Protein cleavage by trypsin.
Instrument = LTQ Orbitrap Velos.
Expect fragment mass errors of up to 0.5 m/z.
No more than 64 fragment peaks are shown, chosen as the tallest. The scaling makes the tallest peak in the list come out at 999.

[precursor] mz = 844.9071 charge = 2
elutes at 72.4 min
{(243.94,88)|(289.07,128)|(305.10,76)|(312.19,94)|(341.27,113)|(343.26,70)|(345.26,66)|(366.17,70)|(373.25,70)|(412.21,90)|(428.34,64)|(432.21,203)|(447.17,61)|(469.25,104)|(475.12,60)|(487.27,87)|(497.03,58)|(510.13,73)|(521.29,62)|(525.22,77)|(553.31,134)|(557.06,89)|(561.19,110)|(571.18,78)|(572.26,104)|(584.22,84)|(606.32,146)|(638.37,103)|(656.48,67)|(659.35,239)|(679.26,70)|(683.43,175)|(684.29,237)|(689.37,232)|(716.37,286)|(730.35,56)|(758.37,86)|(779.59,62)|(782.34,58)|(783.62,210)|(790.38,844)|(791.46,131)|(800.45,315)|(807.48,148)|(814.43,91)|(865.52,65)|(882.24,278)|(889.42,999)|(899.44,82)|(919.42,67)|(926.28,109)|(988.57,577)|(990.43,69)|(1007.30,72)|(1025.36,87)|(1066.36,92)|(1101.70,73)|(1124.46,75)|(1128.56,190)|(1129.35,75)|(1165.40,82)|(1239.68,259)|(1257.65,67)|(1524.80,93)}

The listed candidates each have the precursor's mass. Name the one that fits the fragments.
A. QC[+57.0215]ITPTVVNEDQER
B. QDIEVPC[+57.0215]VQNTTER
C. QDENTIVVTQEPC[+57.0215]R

Option: C; peptide: QDENTIVVTQEPC[+57.0215]R.

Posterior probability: 0.99
Matched peaks:
a3: 345.26
b3: 373.25
y3: 432.21
b4-H2O: 469.25
b4: 487.27
y4: 561.19
b5-NH3: 571.18
b6-H2O: 683.43
b6-NH3: 684.29
y5: 689.37
b7-H2O: 782.34
y6: 790.38
y6 isotope: 791.46
b7: 800.45
y7: 889.42
b8: 899.44
y8: 988.57
y9: 1101.70
b10: 1128.56
b11-H2O: 1239.68
b11: 1257.65